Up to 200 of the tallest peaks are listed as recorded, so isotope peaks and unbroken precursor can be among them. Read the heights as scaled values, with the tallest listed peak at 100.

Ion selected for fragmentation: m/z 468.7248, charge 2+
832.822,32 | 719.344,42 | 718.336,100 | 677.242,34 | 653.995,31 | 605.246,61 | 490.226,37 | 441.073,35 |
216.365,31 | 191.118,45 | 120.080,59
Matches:
1. AFLDEADR, probability 90%
Modifications: none | Matched intensity: 68% | Cleavages seen: 3 of 7 | Neutral mass: 935.435 Da | Order not fixed by the main ion series: A1-F2, E5-R8
Annotated peaks:
718.336 → y6
605.246 → y5
120.080 → imm(F)
191.118 → a2
719.344 → y6 iso1
490.226 → y4

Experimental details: This one is from Eubacterium maltosivorans. Experimental condition: material: cells; medium: basal medium with 2.5 g/L peptone and 2.5 g/L yeast extract; treatment: betaine; dose: 20 mM; time: late exponential phase. Protease used: trypsin. Mass spectrometer Orbitrap Exploris 480, fragmentation HCD.